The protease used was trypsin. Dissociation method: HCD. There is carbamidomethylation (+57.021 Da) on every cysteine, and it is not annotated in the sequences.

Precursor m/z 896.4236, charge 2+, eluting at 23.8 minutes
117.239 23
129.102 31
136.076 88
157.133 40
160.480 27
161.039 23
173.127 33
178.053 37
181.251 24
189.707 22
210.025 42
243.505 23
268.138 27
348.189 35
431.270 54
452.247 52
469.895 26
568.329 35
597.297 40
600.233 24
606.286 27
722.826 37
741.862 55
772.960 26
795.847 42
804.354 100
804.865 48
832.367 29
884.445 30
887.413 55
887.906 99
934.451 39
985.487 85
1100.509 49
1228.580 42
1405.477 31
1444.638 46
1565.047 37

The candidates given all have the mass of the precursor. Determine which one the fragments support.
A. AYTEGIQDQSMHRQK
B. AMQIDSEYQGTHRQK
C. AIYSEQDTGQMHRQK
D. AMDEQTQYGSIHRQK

Final answer: C, AIYSEQDTGQMHRQK. Matched fragment ions of the b and y series: 2 for A, 2 for B, 10 for C and 2 for D.

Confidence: secure
Fragment ions:
431.270 → y3 +RQK
568.329 → y4 +H
884.445 → y7 +GQM
985.487 → y8 +T
1100.509 → y9 +D
1228.580 → y10 +Q
1444.638 → y12 +SE
722.826 → y12^2
804.354 → y13^2 +Y
348.189 → b3 +AIY
129.102 → y1-H2O
606.286 → y10-NH3^2
795.847 → y13-NH3^2
157.133 → a2
887.413 → precursor-H2O^2
887.906 → precursor-NH3^2
136.076 → immonium Y